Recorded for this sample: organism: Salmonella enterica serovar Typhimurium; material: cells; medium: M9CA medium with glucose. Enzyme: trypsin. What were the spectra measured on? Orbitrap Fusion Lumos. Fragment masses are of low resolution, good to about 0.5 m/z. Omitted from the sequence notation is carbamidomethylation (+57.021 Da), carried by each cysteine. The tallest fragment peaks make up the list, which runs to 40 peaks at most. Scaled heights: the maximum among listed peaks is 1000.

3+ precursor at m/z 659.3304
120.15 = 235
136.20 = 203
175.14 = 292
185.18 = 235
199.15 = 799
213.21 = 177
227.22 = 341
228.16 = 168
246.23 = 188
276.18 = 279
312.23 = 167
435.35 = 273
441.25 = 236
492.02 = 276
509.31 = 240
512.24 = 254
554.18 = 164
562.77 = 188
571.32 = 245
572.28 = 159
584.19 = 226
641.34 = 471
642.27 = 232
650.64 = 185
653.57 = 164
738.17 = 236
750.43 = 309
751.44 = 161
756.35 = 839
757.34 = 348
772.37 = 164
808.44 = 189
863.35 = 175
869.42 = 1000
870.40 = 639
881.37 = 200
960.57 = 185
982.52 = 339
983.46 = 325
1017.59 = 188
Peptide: LLM[Oxidation]QYDTIIIDEAHER (confidence 50%); else LLM[Oxidation]QYDTLIIDEAHER (confidence 50%)
I/L variants: identical fragment masses.
Interpreted peaks, assuming the first: 136.20 (immonium Y), 175.14 (y1+), 199.15 (a2+), 227.22 (b2+), 435.35 (y7++), 441.25 (y3+), 492.02 (y8++), 512.24 (y4+), 554.18 (b9++), 584.19 (y14+++), 641.34 (y5+), 642.27 (y5+ isotope), 653.57 (p-H2O+++), 738.17 (y12++), 756.35 (y6+), 757.34 (y6+ isotope), 863.35 (b7-H2O+), 869.42 (y7+), 870.40 (y7+ isotope), 881.37 (b7+), 982.52 (y8+)